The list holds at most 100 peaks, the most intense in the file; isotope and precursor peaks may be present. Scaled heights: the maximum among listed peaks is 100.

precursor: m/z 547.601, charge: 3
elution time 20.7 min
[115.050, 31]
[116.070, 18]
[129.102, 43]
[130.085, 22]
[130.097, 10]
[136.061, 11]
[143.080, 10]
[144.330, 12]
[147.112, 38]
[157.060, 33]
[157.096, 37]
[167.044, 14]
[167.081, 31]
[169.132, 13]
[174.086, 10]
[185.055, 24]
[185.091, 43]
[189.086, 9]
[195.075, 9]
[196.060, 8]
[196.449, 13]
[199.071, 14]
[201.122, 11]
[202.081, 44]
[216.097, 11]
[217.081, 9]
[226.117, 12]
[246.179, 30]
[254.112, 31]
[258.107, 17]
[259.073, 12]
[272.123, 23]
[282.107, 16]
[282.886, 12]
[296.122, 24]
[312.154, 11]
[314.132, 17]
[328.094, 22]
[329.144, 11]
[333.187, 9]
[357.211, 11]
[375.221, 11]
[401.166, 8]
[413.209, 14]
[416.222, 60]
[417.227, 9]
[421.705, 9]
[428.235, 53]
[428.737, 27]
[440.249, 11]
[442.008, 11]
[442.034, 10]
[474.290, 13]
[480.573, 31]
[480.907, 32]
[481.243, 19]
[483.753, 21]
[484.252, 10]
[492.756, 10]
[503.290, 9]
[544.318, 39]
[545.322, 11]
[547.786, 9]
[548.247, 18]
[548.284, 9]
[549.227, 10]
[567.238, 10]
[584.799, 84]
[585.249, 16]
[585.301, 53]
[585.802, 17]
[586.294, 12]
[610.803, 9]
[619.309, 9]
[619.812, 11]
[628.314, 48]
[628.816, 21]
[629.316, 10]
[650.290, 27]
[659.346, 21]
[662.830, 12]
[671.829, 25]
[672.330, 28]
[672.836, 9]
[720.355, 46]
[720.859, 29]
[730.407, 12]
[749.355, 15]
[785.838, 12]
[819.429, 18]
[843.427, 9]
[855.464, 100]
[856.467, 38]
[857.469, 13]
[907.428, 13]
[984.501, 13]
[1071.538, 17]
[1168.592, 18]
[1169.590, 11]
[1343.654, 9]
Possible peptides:
  SNPSSPSEPVDKPGSR - 0.99
Modified residues: none; Calculated mass: 1639.7802 Da; Intensity explained: 58%; Backbone bonds with an ion: 10 of 15; From protein: Potassium channel tetramerization domain containing 2 (KCTD2, A0A671YHF2); Precursor neutral mass: 1639.781 Da; Stretches of unproven order: S1-N2, P9-V10, P13-R16
Ion assignments:
- 174.086: a2
- 185.055: b2-NH3
- 202.081: b2
- 254.112: internal-PSS-H2O
- 272.123: internal-PSS
- 282.107: b3-NH3
- 296.122: internal-PSE-H2O
- 312.154: internal-PVD
- 314.132: internal-PSE
- 401.166: internal-SPSE
- 416.222: y4
- 417.227: y4 M+1
- 428.235: y8++
- 428.737: y8++ M+1
- 440.249: internal-PVDK
- 480.573: y14+++
- 480.907: y14+++ M+1
- 481.243: y14+++ M+2
- 483.753: y9-H2O++
- 484.252: y9-H2O++ M+1
- 492.756: y9++
- 544.318: y5
- 545.322: y5 M+1
- 584.799: y11++
- 585.249: internal-PSSPSE
- 585.301: y11++ M+1
- 585.802: y11++ M+2
- 619.309: y12-H2O++
- 619.812: y12-H2O++ M+1
- 628.314: y12++
- 628.816: y12++ M+1
- 629.316: y12++ M+2
- 659.346: y6
- 662.830: y13-H2O++
- 671.829: y13++
- 672.330: y13++ M+1
- 672.836: y13++ M+2
- 720.355: y14++
- 720.859: y14++ M+1
- 855.464: y8
- 856.467: y8 M+1
- 857.469: y8 M+2
- 984.501: y9
- 1071.538: y10
- 1168.592: y11
- 1169.590: y11 M+1

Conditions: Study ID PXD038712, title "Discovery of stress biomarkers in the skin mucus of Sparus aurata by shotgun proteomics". The sample material stems from Sparus aurata. Recorded for this sample: material: skin mucus; treatment: hypoxia. The peptides result from digestion with trypsin. MS instrument: Q Exactive.